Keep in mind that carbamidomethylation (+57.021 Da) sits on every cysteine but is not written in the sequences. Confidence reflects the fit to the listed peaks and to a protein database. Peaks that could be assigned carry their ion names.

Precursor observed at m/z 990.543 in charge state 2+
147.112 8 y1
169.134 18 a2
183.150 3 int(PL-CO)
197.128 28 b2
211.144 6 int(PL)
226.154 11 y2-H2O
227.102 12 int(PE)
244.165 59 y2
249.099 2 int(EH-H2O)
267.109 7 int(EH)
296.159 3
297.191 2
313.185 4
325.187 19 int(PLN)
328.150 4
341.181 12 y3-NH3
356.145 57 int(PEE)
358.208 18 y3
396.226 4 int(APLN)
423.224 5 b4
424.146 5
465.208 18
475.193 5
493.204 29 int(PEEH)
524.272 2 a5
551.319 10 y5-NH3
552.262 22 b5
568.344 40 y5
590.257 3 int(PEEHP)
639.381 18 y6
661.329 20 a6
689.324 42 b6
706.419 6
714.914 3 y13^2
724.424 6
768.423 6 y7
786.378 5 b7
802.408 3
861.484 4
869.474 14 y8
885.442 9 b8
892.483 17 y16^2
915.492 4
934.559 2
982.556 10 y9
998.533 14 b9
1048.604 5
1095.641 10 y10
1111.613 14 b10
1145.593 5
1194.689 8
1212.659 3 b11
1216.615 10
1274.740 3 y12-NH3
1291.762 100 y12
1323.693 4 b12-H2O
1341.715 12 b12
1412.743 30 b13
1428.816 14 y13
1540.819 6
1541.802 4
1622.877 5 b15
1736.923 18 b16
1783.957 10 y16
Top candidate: [Delta:H(2)C(2)]-VAPEEHPVLLTEAPLNPK
Estimated confidence: fairly confident, 90%
Modified residues: an acetaldehyde adduct on the N-terminus
Theoretical neutral mass: 1979.0728 Da
Intensity explained: 88%
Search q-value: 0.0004
Precursor neutral mass: 1979.071 Da
Residues whose order the peaks leave open: V1-A2, P3-E4, P14-L15

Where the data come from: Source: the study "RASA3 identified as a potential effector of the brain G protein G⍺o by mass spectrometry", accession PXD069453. The sample derives from Mus musculus. Whole brain lysate pretreated with GDP or GTPγS; anti-Gαo or control IgG crosslinked-bead IP; short SDS-PAGE gel plug, in-gel trypsin digestion; nanoACQUITY UPLC C18, Q Exactive Plus DDA HCD. Conditions of this sample: material: whole brain lysate immunoprecipitate; treatment: anti-Gαo IP, GDP; dose: 100 µM nucleotide; extract: gel plug in-gel tryptic digest. Enzyme: trypsin. The measurements were made on Q Exactive Plus.